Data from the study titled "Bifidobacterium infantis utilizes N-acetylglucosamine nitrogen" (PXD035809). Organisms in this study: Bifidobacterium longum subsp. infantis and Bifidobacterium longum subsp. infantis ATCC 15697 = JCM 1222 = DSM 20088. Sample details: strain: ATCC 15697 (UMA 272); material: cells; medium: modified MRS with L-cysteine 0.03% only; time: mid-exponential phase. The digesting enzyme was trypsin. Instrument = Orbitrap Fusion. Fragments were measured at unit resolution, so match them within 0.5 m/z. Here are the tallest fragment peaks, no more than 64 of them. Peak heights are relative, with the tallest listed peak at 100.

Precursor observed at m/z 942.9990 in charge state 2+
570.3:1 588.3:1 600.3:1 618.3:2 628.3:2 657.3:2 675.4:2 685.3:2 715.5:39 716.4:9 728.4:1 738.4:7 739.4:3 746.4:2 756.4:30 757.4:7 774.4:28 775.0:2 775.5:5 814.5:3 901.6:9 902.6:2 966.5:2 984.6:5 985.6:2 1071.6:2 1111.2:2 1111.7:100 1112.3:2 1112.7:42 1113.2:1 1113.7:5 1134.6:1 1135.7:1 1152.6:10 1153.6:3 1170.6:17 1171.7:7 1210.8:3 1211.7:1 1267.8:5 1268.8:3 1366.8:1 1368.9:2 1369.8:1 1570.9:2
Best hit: GASVSDTGVPISVPVGDVTK
How sure: 99%
Alternatives: -
Theoretical neutral mass: 1883.9840 Da
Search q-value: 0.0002
Measured neutral mass: 1883.983 Da
Stretches of unproven order: G1-D6, P10-I11, P14-K20
Peak labels: b7 at 618.3, b8-H2O at 657.3, b8 at 675.4, y7 at 715.5, y7 M+1 at 716.4, b9-H2O at 756.4, b9 at 774.4, y8 at 814.5, y9 at 901.6, y9 M+1 at 902.6, b11 at 984.6, b11 M+1 at 985.6, b12 at 1071.6, y11 at 1111.7, b13-H2O at 1152.6, b13 at 1170.6, b13 M+1 at 1171.7, y12 at 1210.8, y12 M+1 at 1211.7, y14 at 1368.9, y14 M+1 at 1369.8